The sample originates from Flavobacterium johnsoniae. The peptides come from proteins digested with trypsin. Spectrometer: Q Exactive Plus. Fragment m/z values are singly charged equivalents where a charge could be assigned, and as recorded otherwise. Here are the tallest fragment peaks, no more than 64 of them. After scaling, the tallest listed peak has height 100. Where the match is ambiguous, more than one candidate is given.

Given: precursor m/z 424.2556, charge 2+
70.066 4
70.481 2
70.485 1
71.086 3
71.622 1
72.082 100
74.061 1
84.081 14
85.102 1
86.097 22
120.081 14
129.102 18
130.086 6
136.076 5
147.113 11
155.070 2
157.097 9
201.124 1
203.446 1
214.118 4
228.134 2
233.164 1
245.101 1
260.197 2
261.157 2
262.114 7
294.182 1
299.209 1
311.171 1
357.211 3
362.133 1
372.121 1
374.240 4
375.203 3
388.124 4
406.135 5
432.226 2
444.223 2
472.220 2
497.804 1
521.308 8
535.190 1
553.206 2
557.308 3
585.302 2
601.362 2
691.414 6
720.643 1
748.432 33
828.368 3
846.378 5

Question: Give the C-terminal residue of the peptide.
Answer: K = lysine.

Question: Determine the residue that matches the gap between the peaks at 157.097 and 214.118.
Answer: Here the gap is 57.021, a match for glycine (G) with its residue mass of 57.021.

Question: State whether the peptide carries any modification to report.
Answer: None to report.

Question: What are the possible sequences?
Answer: VGGLFNIK
Conf.: 99%

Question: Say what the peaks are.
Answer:
147.113: y1+
260.197: y2+
374.240: y3+
521.308: y4+
261.157: y4++
691.414: y6+
748.432: y7+
157.097: b2+
214.118: b3+
130.086: y1-NH3+
357.211: y3-NH3+
129.102: a2+
228.134: int(NI)
375.203: int(LFN)
432.226: int(GLFN)
72.082: immonium V
84.081: immonium K-NH3
86.097: immonium L/I
120.081: immonium F

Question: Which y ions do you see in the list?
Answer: y1, y2, y3, y4, y6 and y7.

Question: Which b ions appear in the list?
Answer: b2 and b3.